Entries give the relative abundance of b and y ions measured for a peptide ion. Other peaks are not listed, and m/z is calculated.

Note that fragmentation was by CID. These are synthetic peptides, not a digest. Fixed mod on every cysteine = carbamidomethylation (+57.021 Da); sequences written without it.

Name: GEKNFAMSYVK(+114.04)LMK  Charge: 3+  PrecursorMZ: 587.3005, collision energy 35
187.071=2 <b2>
215.108=2 <b4^2>
278.153=21 <y2>
288.642=1 <b5^2>
315.166=3 <b3>
317.191=4 <y4^2>
324.161=4 <b6^2>
366.725=15 <y5^2>
389.681=5 <b7^2>
391.237=34 <y3>
429.209=4 <b4>
433.197=8 <b8^2>
448.257=27 <y6^2>
491.773=53 <y7^2>
514.729=16 <b9^2>
557.293=33 <y8^2>
564.263=16 <b10^2>
576.278=34 <b5>
592.812=9 <y9^2>
633.375=100 <y4>
647.315=38 <b6>
666.346=6 <y10^2>
685.332=31 <b11^2>
723.368=12 <y11^2>
732.444=84 <y5>
741.874=39 <b12^2>
778.355=42 <b7>
787.415=20 <y12^2>
807.394=46 <b13^2>
851.936=2 <y13^2>
865.387=19 <b8>
895.507=33 <y6>
982.539=33 <y7>
1028.451=17 <b9>
1113.579=8 <y8>
1127.519=10 <b10>

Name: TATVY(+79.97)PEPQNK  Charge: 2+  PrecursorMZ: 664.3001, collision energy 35
261.156=2 <y2>
274.140=3 <b3>
373.208=3 <b4>
478.200=4 <y7^2>
486.267=18 <y4>
527.734=12 <y8^2>
578.258=69 <y9^2>
613.776=2 <y10^2>
615.310=5 <y5>
616.238=47 <b5>
712.362=100 <y6>
713.291=19 <b6>
842.333=11 <b7>
955.392=41 <y7>
1054.460=10 <y8>
1067.444=2 <b9>
1155.508=5 <y9>
1181.487=2 <b10>

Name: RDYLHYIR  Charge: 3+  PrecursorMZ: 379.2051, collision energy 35
136.571=4 <b2^2>
175.119=7 <y1>
272.135=16 <b2>
288.203=19 <y2>
294.666=52 <y4^2>
343.174=55 <b5^2>
351.208=5 <y5^2>
424.706=7 <b6^2>
432.740=17 <y6^2>
435.199=20 <b3>
451.266=100 <y3>
481.248=1 <b7^2>
490.253=3 <y7^2>
548.283=68 <b4>
588.325=21 <y4>
685.342=5 <b5>

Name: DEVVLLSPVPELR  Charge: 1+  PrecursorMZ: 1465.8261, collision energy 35
514.298=4 <y4>
556.298=2 <b5>
669.382=1 <b6>
710.420=5 <y6>
756.414=2 <b7>
797.452=6 <y7>
910.536=3 <y8>
952.535=1 <b9>
1023.620=4 <y9>
1122.688=3 <y10>
1221.757=40 <y11>
1350.799=100 <y12>